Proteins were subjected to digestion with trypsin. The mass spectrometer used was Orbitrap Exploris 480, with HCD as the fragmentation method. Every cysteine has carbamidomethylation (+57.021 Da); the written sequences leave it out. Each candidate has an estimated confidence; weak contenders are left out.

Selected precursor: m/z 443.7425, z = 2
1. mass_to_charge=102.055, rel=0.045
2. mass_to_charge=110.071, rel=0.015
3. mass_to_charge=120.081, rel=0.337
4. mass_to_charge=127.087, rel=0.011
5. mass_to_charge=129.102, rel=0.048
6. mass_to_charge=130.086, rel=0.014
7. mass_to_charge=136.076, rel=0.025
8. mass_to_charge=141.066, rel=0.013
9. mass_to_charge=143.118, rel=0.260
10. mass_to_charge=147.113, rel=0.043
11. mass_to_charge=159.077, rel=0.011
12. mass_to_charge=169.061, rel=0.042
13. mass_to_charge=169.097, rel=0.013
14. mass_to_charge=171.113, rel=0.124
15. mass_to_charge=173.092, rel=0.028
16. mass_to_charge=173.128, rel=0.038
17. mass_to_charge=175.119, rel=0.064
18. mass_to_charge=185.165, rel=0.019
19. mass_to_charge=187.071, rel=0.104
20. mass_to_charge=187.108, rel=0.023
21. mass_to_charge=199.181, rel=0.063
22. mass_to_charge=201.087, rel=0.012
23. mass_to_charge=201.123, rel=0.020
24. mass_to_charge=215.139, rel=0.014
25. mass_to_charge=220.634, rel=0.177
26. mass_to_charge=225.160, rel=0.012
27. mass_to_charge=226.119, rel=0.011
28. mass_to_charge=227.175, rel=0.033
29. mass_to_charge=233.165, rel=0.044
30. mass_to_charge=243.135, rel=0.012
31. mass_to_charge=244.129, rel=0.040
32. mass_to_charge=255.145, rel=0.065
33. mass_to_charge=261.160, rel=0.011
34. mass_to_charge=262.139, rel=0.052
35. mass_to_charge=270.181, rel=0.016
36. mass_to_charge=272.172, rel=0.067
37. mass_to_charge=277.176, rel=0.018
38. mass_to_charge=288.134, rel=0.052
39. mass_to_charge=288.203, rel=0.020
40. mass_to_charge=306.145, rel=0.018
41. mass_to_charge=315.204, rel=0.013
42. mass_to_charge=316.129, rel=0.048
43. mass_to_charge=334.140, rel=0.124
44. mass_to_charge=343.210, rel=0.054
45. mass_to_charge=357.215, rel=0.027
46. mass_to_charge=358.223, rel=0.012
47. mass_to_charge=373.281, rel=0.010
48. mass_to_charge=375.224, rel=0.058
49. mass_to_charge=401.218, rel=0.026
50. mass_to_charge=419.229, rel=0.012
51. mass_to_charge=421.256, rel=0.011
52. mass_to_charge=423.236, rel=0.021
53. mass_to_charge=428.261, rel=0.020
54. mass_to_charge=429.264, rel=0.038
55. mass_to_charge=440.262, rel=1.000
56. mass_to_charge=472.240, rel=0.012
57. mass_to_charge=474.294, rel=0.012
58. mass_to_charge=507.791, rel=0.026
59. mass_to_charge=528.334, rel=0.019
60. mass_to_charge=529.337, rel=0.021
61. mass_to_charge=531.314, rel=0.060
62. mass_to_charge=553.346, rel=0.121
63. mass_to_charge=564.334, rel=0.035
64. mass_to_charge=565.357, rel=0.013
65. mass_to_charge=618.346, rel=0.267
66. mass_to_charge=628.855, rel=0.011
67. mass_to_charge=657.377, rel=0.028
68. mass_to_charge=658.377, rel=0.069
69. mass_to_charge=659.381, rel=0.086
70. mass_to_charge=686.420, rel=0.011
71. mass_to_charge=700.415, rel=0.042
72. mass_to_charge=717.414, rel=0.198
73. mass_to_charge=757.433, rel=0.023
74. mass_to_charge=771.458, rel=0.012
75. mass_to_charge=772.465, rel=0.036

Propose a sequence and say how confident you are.
EGFLPAPR
Probability correct: 99%

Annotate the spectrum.
- y1, 175.119
- y2, 272.172
- y3, 343.210
- y4, 440.262
- y4++, 220.634
- y5, 553.346
- y5++, 277.176
- y6, 700.415
- y7, 757.433
- b2, 187.071
- b3, 334.140
- y2-NH3, 255.145
- y4-NH3, 423.236
- b2-H2O, 169.061
- b3-H2O, 316.129
- a1, 102.055
- a2, 159.077
- a3, 306.145
- PA internal, 169.097
- FL-CO internal, 233.165
- FL internal, 261.160
- Imm-F, 120.081
Another precursor seems to contribute: GLVSGVLDK (2+, m/z 444.26): y1 147.113, b2 171.113, y2 262.139, b3 270.181, b4 357.215, y3 375.224, y4 474.294, y5 531.314, y6 618.346, y7 717.414